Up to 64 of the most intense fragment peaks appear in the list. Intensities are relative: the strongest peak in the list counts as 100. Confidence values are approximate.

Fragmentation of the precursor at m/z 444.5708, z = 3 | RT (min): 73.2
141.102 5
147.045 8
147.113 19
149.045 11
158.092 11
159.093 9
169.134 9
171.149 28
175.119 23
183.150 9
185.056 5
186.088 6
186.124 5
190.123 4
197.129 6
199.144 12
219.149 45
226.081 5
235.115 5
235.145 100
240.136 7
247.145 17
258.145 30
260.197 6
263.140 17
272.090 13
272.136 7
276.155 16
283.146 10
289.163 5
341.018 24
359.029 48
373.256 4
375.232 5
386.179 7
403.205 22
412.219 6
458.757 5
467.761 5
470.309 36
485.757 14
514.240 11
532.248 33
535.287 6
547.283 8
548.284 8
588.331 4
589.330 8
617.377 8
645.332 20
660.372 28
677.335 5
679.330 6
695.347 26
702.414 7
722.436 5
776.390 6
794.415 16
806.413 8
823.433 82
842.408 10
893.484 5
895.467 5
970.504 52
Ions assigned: y1 (147.113); a2 (235.145); y2-H2O (258.145); b2 (263.140); y2 (276.155); y6 2+ (412.219); y7 2+ (485.757); y8 2+ (535.287); y4 (547.283); internal YIRD (548.284); y5 (660.372); y6-NH3 (806.413); y6 (823.433); y7 (970.504)
Top candidate: YVVFYIRDEK
Assignment confidence: firm, 99%
Other candidates: none
Chemical formula: C64H94N14O17
Theoretical neutral mass: 1330.6921 Da
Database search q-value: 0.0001
From protein: Actin-depolymerizing factor 1 (100101180, Q1HPP5)
Protein positions: 26-35
Species: Bombyx mori
Precursor neutral mass: 1330.691 Da
Residues the ladder does not order: Y1-V2, R7-D8

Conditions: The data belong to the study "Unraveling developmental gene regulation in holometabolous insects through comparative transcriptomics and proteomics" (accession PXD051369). The biological material was derived from Bombyx mori. Sample details: material: whole animal; time: egg, freshly laid (white); stage: egg. Digestion was done with trypsin. Instrument and fragmentation method: Orbitrap Exploris 480, HCD.